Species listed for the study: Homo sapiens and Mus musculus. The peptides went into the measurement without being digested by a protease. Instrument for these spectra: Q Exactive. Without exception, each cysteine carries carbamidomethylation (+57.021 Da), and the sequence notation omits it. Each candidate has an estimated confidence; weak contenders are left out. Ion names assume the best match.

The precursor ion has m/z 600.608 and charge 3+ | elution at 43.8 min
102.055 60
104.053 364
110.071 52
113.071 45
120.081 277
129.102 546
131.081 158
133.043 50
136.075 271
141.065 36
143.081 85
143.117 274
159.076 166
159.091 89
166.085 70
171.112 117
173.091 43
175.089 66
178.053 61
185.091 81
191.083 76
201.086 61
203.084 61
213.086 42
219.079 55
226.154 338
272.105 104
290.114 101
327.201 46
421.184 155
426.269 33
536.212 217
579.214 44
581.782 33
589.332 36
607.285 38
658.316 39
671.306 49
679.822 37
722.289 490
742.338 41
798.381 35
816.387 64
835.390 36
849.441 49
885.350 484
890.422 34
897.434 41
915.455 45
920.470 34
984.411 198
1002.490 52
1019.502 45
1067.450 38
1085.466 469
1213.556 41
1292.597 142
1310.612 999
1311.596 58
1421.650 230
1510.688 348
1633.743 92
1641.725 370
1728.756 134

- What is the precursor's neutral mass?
  1798.802 Da, obtained as 3 × (m/z − 1.00728).

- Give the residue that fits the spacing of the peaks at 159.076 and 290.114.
  A residue mass of 131.040, that of methionine (M), matches the observed gap of 131.038.

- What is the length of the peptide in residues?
  Residue count: 15.

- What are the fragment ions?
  {"y3 +RDM": 421.184, "y4 +D": 536.212, "y5 +W": 722.289, "y6 +Y": 885.350, "y7 +V": 984.411, "y8 +T": 1085.466, "y9 +K": 1213.556, "y9 2+": 607.285, "y10 +P": 1310.612, "y12 +AE": 1510.688, "y13 +M": 1641.725, "y14 +S": 1728.756, "b2 +AS": 159.076, "b3 +M": 290.114, "b8": 816.387, "b9 +V": 915.455, "y8-H2O": 1067.450, "y10-H2O": 1292.597, "y11-H2O": 1421.650, "b2-H2O": 141.065, "b3-H2O": 272.105, "b8-H2O": 798.381, "b9-H2O": 897.434, "a2": 131.081, "int(AE-CO)": 173.091, "int(MA-CO)": 175.089, "int(SM-CO)": 191.083, "int(AE)": 201.086, "int(MA)": 203.084, "int(SM)": 219.079, "int(PK)": 226.154, "int(PKT)": 327.201, "int(PKTV)": 426.269, "int(PKTVY)": 589.332, "Imm-E": 102.055, "Imm-M": 104.053, "Imm-Y": 136.075, "Imm-W": 159.091}

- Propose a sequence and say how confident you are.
  ASMAEPKTVYWDRDM
Confidence: 99%